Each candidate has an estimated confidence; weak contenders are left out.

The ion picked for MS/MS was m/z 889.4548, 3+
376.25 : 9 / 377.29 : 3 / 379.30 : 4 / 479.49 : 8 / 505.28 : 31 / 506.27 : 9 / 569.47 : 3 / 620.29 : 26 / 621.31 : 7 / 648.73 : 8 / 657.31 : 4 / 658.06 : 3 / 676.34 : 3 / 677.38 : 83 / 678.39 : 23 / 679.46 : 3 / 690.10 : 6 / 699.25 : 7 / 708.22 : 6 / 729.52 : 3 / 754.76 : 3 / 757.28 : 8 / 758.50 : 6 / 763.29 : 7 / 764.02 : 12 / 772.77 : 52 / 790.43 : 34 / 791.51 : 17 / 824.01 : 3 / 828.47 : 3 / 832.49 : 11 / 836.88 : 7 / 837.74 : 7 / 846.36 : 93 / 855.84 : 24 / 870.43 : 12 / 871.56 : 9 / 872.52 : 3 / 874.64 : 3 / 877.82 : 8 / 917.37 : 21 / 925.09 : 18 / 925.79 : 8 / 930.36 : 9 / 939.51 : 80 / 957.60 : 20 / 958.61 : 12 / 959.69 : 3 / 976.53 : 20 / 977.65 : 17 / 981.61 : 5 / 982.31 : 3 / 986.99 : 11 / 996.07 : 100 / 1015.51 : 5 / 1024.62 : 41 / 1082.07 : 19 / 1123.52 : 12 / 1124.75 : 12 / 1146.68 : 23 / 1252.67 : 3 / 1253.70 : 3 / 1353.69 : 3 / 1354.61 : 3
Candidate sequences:
- (tmt)-EGFGHLSPTGTTEFWLGN(deam)EK(tmt): 75%
- anything else: 25%
Precursor neutral mass: 2665.343 Da
Identified fragments: 846.36 b14++; 677.38 y4; 772.77 b13++; 790.43 y5; 505.28 y2; 620.29 y3 or b4; 855.84 y13++; 678.39 y4 isotope; 957.60 b7; 976.53 y6; 791.51 y5 isotope; 870.43 b6; 958.61 b7 isotope; 1123.52 y7; 986.99 b16-H2O++ or b16-NH3++; 376.25 y1; 506.27 y2 isotope; 757.28 b5; 836.88 b14-H2O++; 657.31 b11++; 379.30 b5++; 1252.67 y8; 1253.70 y8 isotope; 377.29 y1 isotope; 1353.69 y9

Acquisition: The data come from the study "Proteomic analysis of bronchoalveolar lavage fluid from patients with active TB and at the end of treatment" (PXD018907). Organism(s): Homo sapiens. Sample details: material: bronchoalveolar lavage fluid supernatant; mixed groups: active TB pretreatment and end of treatment in one TMT set; extract: albumin and IgG depleted, C18 StageTip fractionated peptides; fraction: fraction 5. The peptides result from digestion with trypsin. Instrument: Orbitrap Fusion Lumos (fragmentation by CID). Low-resolution MS/MS; allow 0.5 m/z on fragment masses.